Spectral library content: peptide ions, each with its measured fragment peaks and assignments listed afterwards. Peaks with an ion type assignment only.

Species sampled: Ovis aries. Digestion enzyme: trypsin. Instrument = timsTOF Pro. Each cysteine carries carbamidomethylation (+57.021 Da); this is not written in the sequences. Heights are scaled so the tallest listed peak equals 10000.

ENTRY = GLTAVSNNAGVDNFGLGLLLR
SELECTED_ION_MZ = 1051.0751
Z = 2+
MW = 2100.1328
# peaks
[272.1613]=1018 b_3+
[288.2040]=1991 y_2+
[325.1878]=2486 b_4-H2O+
[343.1984]=3848 b_4+
[401.2884]=6858 y_3+
[414.2717]=2905 a_5+
[424.2605]=2815 b_5-H2O+
[442.2673]=3967 b_5+
[529.3022]=1676 b_6+
[571.3907]=7757 y_5+
[684.4739]=1588 y_6+
[741.5000]=10000 y_7+
[757.3809]=2650 b_8+
[811.3959]=3310 b_9-NH3+
[828.4226]=1213 b_9+
[830.4467]=1617 y_16++
[879.9780]=1437 y_17++
[888.5754]=1601 y_8+
[915.4897]=1273 y_18++
[966.5142]=1632 b_11-H2O+
[1002.6112]=1676 y_9+
[1042.0712]=4043 parent-H2O++
[1117.6436]=5495 y_10+
[1216.7032]=1287 y_11+
[1273.7253]=9762 y_12+
[1458.7991]=1617 y_14+
[1659.8975]=1228 y_16+
[1660.9100]=1782 y_16+ M+1
Match confidence: almost certain, 99%